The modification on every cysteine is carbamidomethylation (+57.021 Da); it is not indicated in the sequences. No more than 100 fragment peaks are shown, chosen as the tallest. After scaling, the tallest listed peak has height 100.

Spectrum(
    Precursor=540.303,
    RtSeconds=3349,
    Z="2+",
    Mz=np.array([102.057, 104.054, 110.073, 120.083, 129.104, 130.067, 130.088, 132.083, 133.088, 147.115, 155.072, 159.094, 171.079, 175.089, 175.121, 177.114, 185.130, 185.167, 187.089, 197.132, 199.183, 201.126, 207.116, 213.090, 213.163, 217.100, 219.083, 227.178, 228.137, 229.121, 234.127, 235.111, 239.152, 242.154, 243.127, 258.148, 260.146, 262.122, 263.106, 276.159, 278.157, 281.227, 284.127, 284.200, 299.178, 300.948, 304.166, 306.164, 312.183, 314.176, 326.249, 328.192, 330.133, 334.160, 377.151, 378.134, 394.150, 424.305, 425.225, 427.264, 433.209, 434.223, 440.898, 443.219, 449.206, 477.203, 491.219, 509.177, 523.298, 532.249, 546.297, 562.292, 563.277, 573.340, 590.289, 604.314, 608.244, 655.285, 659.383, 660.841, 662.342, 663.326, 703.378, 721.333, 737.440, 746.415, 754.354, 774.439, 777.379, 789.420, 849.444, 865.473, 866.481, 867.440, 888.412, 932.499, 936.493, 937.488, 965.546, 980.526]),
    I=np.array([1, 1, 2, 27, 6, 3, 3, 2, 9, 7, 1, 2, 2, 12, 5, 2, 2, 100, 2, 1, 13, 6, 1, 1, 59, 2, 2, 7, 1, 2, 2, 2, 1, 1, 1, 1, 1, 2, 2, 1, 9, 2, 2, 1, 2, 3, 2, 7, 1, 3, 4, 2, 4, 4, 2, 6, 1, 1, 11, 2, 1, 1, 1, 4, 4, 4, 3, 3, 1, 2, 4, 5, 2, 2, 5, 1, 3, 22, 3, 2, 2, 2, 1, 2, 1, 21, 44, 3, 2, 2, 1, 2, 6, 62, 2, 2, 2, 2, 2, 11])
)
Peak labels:
y1+: 147.115
y2+: 278.157
y3+: 425.225
y5+: 655.285
y6+: 754.354
y7+: 867.440
y7++: 434.223
y8+: 980.526
b2+: 213.163
b3+: 326.249
y1-H2O+: 129.104
y1-NH3+: 130.088
y2-H2O+: 260.146
a2+: 185.167
int. LI-CO: 199.183
int. LI: 227.178
int. DF-CO: 235.111
int. DF: 263.106
int. IVD: 328.192
int. VDD: 330.133
int. DDF: 378.134
int. DFM: 394.150
int. IVDD: 443.219
int. VDDF: 477.203
int. DDFM: 509.177
immonium M: 104.054
immonium F: 120.083
Candidate: VLIVDDFMK
Certainty: 0.99
Modified residues: none; Theoretical neutral mass: 1078.5733 Da; Matched intensity: 68%; Bonds covered: 7 of 8; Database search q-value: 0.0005; Precursor neutral mass: 1078.591 Da; Residues whose order the peaks leave open: none

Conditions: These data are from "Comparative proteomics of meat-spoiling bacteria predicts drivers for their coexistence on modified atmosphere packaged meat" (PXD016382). Conditions of this sample: material: bacterial cells; medium: meat simulation medium; time: exponential growth phase. The enzyme used for digestion was trypsin. Peptides were fragmented with HCD and the spectra were recorded on Q Exactive HF-X.